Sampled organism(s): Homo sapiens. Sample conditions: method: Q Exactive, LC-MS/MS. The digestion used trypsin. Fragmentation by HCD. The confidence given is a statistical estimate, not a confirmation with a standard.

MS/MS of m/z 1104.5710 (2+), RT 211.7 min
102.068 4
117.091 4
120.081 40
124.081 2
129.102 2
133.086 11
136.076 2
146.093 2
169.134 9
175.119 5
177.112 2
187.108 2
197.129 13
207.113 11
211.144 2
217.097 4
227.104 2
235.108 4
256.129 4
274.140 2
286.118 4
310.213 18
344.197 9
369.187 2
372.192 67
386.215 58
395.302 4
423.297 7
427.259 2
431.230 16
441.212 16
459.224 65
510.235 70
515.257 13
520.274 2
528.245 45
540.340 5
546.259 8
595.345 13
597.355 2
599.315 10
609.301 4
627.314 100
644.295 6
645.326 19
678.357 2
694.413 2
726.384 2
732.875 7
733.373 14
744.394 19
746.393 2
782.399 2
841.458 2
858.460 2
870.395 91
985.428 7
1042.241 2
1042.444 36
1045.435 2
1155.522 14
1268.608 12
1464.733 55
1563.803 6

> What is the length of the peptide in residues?
Residues: 21.

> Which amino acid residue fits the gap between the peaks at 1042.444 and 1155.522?
The spacing comes out at 113.078. That corresponds to leucine or isoleucine (L/I), residue mass 113.084.

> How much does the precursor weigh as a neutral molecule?
The neutral mass is 2207.127 Da, from (m/z − 1.00728) × 2.

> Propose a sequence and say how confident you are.
[Gln->pyro-Glu]-QLFSSVVPVLLGDPEEEPGGR
Estimated probability: 99%

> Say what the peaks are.
120.081: imm F
175.119: y1
187.108: int SV
197.129: a2
207.113: b2-H2O
217.097: int FS-H2O
227.104: int PE
235.108: int FS
256.129: int SSV-H2O
274.140: int SSV
310.213: int PVL
344.197: a3
369.187: y4-NH3
372.192: b3
386.215: y4
423.297: int PVLL
431.230: a4
441.212: b4-H2O
459.224: b4
515.257: y5
528.245: b5-H2O
546.259: b5
595.345: int PVLLGD
627.314: b6-H2O
644.295: y6
645.326: b6
726.384: b7-H2O
732.875: y14 2+
744.394: b7
782.399: y15 2+
870.395: y8
985.428: y9
1042.444: y10
1155.522: y11
1268.608: y12
1464.733: y14
1563.803: y15

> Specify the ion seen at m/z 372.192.
m/z 372.192 corresponds to b3, i.e. the first 3 residues (QLF), charge 1+.

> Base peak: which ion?
m/z 627.314, ion b6-H2O, the first 6 residues (QLFSSV), charge 1+ after loss of water.

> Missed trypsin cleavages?
No.

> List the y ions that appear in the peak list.
y1, y4, y5, y6, y8, y9, y10, y11, y12, y14 and y15.